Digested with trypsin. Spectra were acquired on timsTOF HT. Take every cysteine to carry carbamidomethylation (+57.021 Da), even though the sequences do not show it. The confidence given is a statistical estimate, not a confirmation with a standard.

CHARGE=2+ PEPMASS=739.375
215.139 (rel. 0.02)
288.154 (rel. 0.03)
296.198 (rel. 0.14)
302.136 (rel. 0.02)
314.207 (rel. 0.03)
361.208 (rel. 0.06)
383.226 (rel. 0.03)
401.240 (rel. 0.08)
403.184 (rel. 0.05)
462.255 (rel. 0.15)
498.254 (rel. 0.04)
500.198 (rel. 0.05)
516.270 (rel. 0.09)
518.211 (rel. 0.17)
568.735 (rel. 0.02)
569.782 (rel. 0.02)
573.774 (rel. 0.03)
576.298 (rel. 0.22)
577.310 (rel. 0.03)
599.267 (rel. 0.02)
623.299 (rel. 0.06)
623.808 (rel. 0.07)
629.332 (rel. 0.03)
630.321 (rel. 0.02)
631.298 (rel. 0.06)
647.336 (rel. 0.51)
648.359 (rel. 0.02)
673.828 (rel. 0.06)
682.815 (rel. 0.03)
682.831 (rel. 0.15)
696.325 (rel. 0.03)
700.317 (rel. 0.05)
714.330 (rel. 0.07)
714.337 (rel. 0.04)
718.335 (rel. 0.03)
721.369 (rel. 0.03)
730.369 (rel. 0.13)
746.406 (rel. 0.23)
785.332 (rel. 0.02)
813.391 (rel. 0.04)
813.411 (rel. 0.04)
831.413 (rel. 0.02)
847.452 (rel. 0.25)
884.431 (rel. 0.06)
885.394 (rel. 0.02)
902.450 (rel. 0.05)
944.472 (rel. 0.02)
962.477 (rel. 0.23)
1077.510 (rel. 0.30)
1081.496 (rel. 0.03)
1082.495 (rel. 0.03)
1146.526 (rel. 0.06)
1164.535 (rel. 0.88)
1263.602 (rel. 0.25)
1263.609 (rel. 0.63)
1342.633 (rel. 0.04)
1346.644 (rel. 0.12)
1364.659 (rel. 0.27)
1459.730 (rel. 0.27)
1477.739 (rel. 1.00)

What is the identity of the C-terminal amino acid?
That is lysine (K).

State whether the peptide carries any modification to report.
No modifications to list.

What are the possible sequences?
1. ITVSDDTVANTVDK | 0.99

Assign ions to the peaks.
361.208 y(3) | 462.255 y(4) | 576.298 y(5) | 647.336 y(6) | 746.406 y(7) | 847.452 y(8) | 962.477 y(9) | 1077.510 y(10) | 1164.535 y(11) | 1263.609 y(12) | 1364.659 y(13) | 682.831 y(13)(2+) | 215.139 b(2) | 314.207 b(3) | 401.240 b(4) | 516.270 b(5) | 631.298 b(6) | 831.413 b(8) | 902.450 b(9) | 629.332 y(6)-H2O | 630.321 y(6)-NH3 | 944.472 y(9)-H2O | 1146.526 y(11)-H2O | 573.774 y(11)-H2O(2+) | 623.299 y(12)-H2O(2+) | 1346.644 y(13)-H2O | 673.828 y(13)-H2O(2+) | 296.198 b(3)-H2O | 383.226 b(4)-H2O | 498.254 b(5)-H2O | 714.330 b(7)-H2O | 813.391 b(8)-H2O | 884.431 b(9)-H2O | 730.369 p-H2O(2+) | 1477.739 p | 288.154 int(TVS) | 302.136 int(VSD) | 403.184 int(TVSD)

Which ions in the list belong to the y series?
y3, y4, y5, y6, y7, y8, y9, y10, y11, y12 and y13.